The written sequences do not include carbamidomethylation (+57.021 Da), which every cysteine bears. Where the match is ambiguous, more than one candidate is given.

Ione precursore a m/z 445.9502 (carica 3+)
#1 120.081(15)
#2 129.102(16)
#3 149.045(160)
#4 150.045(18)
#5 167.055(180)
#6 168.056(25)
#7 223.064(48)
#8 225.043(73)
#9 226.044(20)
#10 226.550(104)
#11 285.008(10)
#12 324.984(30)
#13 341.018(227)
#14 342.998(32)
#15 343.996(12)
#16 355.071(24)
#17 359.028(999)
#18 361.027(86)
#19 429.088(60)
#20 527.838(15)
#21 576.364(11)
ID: LAPPLKDSLIIR, 0.60 or another sequence or form, 0.40
Identified fragments:
527.84 → y(9)^2
576.36 → y(10)^2

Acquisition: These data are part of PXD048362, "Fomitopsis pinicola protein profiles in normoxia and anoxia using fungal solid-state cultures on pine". The analysed material came from Fomitopsis pinicola. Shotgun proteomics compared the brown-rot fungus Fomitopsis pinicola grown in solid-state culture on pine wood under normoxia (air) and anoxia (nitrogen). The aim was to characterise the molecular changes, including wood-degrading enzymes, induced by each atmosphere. Digest: trypsin. Note that the instrument was Orbitrap Exploris 480.